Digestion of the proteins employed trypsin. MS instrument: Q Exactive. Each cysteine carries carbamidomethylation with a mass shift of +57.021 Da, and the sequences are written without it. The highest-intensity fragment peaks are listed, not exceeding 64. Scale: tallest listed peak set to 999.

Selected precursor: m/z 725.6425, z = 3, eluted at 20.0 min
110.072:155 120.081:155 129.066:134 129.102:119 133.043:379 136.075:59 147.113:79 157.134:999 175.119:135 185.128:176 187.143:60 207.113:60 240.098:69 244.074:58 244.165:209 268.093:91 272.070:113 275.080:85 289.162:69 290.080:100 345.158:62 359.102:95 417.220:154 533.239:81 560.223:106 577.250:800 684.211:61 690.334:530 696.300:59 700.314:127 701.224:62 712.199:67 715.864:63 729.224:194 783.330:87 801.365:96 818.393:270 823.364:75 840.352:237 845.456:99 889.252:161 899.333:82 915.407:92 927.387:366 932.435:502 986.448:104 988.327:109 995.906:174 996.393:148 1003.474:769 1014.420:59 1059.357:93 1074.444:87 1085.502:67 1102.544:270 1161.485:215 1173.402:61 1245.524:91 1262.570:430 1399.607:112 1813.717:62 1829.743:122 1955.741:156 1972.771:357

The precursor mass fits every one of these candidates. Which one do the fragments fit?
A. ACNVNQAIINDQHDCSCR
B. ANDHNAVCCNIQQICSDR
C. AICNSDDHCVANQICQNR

Selected: C, AICNSDDHCVANQICQNR.

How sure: almost certain
Matched peaks:
175.119	y1+
289.162	y2+
417.220	y3+
577.250	y4+
690.334	y5+
818.393	y6+
932.435	y7+
1003.474	y8+
1102.544	y9+
1262.570	y10+
700.314	y11++
995.906	y16++
185.128	b2+
345.158	b3+
560.223	y4-NH3+
801.365	y6-NH3+
915.407	y7-NH3+
986.448	y8-NH3+
1813.717	y15-NH3+
1972.771	y16-H2O+
157.134	a2+
275.080	int(CN)
110.072	immonium H
133.043	immonium C(cam)
Likely co-fragmented peptide: ECSFSGSYCEPK/2 at m/z 725.79, with y1+ 147.113, y2+ 244.165, b2+ 290.080, y4+ 533.239, y5+ 696.300, y6+ 783.330, y7+ 840.352, y8+ 927.387, y10+ 1161.485